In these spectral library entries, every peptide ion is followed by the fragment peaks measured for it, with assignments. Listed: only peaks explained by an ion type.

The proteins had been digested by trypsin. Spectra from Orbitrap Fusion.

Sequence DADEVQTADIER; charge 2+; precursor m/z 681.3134
159.076/113 [a2+]
175.118/224 [y1+]
187.070/256 [b2+]
302.098/465 [b3+]
304.160/123 [y2+]
344.146/131 [internal-DEV]
417.245/261 [y3+]
431.139/469 [b4+]
530.207/120 [b5+]
532.273/187 [y4+]
603.310/277 [y5+]
704.356/705 [y6+]
814.402/201 [y7-H2O+]
815.391/321 [y7-NH3+]
832.414/1000 [y7+]
931.480/500 [y8+]
1060.525/103 [y9+]
Confidence: 99%

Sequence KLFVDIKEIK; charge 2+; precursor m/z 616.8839
120.080/190 [imm(F)]
129.102/1000 [y1-H2O+]
130.086/228 [y1-NH3+]
147.112/359 [y1+]
242.187/102 [b2+]
260.198/173 [y2+]
552.834/89 [y9++]
608.378/134 [precursor-NH3++]
844.526/80 [b7+]
973.556/121 [b8+]
991.588/301 [y8+]
1104.669/180 [y9+]
Confidence: 99%

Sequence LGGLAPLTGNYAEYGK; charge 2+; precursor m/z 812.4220
157.133/22 [internal-LA-CO]
171.112/33 [b2+]
183.148/42 [internal-PL-CO]
185.128/19 [internal-LA]
200.139/21 [a3+]
204.134/44 [y2+]
211.143/24 [internal-PL]
228.134/240 [b3+]
242.149/20 [internal-GLA]
299.171/412 [internal-GGLA]
313.223/188 [a4+]
341.218/86 [b4+]
367.195/31 [y3+]
384.260/269 [a5+]
412.255/124 [b5+]
496.240/34 [y4+]
567.276/39 [y5+]
597.795/40 [y11-H2O++]
606.798/225 [y11++]
622.391/19 [b7+]
642.317/67 [y12++]
730.339/31 [y6+]
844.383/22 [y7+]
901.402/135 [y8+]
1002.449/201 [y9+]
1115.532/50 [y10+]
1194.568/33 [y11-H2O+]
1212.585/1000 [y11+]
1283.620/139 [y12+]
Confidence: 99%

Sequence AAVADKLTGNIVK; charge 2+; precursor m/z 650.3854
129.102/638 [y1-H2O+]
130.086/259 [y1-NH3+]
143.081/306 [b2+]
147.112/699 [y1+]
242.149/939 [b3+]
246.181/613 [y2+]
286.140/180 [internal-VAD]
313.187/322 [b4+]
428.211/336 [b5+]
436.782/179 [y8++]
471.256/204 [b10++]
529.810/884 [y10++]
556.311/160 [b6+]
579.348/889 [y11++]
614.867/319 [y12++]
631.378/886 [y6+]
641.377/336 [precursor-H2O++]
641.870/318 [precursor-NH3++]
669.394/328 [b7+]
744.461/928 [y7+]
770.439/198 [b8+]
872.558/603 [y8+]
941.502/608 [b10+]
987.584/1000 [y9+]
1054.588/509 [b11+]
1058.619/952 [y10+]
1153.662/216 [b12+]
1157.693/187 [y11+]
Confidence: 99%